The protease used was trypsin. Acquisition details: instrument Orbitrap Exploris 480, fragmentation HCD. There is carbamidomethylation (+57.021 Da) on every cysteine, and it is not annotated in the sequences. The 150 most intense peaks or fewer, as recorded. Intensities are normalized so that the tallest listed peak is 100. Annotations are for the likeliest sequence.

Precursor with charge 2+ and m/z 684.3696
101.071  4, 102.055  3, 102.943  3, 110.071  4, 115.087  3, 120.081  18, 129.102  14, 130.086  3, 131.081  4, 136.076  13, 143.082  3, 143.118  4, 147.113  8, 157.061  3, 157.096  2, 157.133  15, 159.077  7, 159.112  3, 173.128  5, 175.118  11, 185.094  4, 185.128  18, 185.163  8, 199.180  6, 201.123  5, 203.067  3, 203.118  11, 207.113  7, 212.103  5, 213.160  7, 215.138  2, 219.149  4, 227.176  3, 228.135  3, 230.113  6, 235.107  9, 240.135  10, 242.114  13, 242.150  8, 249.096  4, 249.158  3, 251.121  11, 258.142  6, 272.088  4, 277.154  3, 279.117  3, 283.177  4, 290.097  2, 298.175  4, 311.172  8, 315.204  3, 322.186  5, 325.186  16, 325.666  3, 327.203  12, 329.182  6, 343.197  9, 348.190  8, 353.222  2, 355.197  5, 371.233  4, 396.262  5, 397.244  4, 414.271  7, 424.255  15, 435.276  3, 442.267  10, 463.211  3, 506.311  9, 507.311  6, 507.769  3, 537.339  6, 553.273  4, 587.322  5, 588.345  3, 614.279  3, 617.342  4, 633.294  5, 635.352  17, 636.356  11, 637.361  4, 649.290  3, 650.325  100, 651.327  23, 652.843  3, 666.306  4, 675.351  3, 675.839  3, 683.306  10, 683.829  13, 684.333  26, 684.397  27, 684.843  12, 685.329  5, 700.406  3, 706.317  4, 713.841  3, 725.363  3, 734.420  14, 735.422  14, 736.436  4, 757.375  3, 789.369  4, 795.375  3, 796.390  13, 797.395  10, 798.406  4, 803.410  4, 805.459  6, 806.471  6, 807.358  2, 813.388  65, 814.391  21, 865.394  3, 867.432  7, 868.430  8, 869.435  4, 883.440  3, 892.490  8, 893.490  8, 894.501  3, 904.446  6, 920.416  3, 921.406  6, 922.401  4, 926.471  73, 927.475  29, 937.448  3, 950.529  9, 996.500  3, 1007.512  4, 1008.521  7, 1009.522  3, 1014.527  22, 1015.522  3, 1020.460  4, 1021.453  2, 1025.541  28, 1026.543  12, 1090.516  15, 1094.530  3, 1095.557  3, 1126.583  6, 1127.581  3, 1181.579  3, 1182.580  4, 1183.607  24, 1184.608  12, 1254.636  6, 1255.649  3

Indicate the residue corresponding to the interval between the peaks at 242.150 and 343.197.
Difference 101.047, in line with threonine (T) (residue mass 101.048).

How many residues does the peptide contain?
Residue count: 13.

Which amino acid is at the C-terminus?
Arginine [R].

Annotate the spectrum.
175.12 (y1), 322.19 (y2), 553.27 (y5), 650.33 (y6), 325.67 (y6²⁺), 813.39 (y7), 926.47 (y8), 1025.54 (y9), 1126.58 (y10), 1183.61 (y11), 1254.64 (y12), 185.13 (b2), 242.15 (b3), 343.20 (b4), 442.27 (b5), 633.29 (y6-NH3), 795.38 (y7-H2O), 1008.52 (y9-NH3), 325.19 (b4-H2O), 424.26 (b5-H2O), 537.34 (b6-H2O), 700.41 (b7-H2O), 157.13 (a2), 315.20 (a4), 414.27 (a5), 131.08 (int(GT-CO)), 159.08 (int(GT)), 173.13 (int(TV-CO)), 185.16 (int(VL-CO)), 201.12 (int(TV)), 207.11 (int(SF-CO)), 213.16 (int(VL)), 235.11 (int(SF)), 240.14 (int(GTV-H2O)), 242.11 (int(PGS)), 249.16 (int(LY-CO)), 258.14 (int(GTV)), 277.15 (int(LY)), 329.18 (int(AGTV)), 120.08 (immonium F), 136.08 (immonium Y), 651.33 (y6 13C), 814.39 (y7 13C), 927.48 (y8 13C), 1009.52 (y9-NH3 13C), 1026.54 (y9 13C), 1127.58 (y10 13C), 1184.61 (y11 13C), 1255.65 (y12 13C)

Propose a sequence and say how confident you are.
LAGTVLYPGSSFR - 99%
Further peaks fit a co-eluting peptide: AASSHTGAIASSDSAVEALFR/3 at m/z 683.34, with 143.08 (b2), 230.11 (b3), 506.31 (y4), 635.35 (y5), 683.31 (b8), 734.42 (y6), 796.39 (b9), 805.46 (y7), 867.43 (b10), 892.49 (y8), 1007.51 (y9), 1181.58 (y11)